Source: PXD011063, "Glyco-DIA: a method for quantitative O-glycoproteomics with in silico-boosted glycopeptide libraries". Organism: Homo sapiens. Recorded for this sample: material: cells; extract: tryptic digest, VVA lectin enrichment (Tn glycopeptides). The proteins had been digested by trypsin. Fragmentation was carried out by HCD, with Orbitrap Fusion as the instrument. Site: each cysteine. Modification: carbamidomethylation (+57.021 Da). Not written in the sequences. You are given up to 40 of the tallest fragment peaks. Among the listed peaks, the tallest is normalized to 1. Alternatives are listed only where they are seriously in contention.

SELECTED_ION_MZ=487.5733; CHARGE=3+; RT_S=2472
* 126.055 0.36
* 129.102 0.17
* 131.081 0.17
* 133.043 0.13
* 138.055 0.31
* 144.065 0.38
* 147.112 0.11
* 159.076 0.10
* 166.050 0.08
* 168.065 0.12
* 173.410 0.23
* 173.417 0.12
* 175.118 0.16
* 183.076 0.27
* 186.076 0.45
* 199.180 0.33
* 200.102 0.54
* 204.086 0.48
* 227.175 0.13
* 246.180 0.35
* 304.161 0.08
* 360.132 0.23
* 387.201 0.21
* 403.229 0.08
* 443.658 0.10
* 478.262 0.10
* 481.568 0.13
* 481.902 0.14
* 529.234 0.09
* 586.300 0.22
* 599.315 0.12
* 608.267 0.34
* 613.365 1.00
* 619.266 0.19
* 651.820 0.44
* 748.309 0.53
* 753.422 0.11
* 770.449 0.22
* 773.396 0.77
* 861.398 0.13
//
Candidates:
* GTMSDKEITHDVK, 75%
* anything else, 25%
Fragment annotation:
m/z 129.102: y1-H2O
m/z 131.081: a2
m/z 147.112: y1
m/z 159.076: b2
m/z 246.180: y2
m/z 481.568: parent-H2O^3
m/z 481.902: parent-H2O^3+i
m/z 586.300: y10^2
m/z 599.315: y5
m/z 608.267: b11^2
m/z 651.820: y11^2